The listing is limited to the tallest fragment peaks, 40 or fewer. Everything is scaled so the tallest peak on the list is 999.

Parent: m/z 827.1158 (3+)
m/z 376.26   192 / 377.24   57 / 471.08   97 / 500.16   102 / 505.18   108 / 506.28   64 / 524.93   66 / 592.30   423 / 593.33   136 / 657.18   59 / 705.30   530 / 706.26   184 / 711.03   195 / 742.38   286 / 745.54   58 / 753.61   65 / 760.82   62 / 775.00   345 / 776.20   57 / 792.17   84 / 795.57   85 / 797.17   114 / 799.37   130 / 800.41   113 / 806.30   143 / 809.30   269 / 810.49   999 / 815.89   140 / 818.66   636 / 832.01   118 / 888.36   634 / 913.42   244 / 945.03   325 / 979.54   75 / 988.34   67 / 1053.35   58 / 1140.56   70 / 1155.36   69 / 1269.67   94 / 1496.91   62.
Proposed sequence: (+229.16)-LQPHPMDEQDQLLLSEK(+229.16) (99%)
Mods: a TMT 6/10/11-plex tag on the N-terminus and a TMT 6/10/11-plex tag on K17
Molecular formula: C103[13C]8H181N25[15N]2O34S
Monoisotopic mass: 2478.3194 Da
Explained intensity: 49%
Bond coverage: 8 of 16
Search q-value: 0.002
Identified fragments: 376.26 is y1 +K(+229.16), 505.18 is y2 +E, 592.30 is y3 +S, 818.66 is y5 +LL, 471.08 is b2 +(+229.16)-LQ, 524.93 is b7(2+), 711.03 is b10(2+) +EQD, 775.00 is b11(2+) +Q, 988.34 is b15(2+), 913.42 is y6-H2O, 705.30 is y4 or b4, 888.36 is y13(2+) or b13(2+), 377.24 is y1 M+1, 593.33 is y3 M+1

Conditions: Source organism: Homo sapiens. Doxycycline-induced AT1R-APEX cells, biotin-phenol/H2O2 labeling, TCA precipitation, streptavidin enrichment, LysC/trypsin on-bead digestion, SL-TMT labeling and pooling, Sep-Pak C18; Orbitrap Fusion / Fusion Lumos LC-MS/MS. Conditions of this sample: material: cells (streptavidin-enriched proximity-labeled proteins); genotype: doxycycline-inducible AT1R-APEX overexpression; extract: biotin-streptavidin enrichment; method: TMT multiplexed labeling, Orbitrap. The enzyme used for digestion was trypsin. Peptide fragmentation: CID. Fragment masses are of low resolution, good to about 0.5 m/z.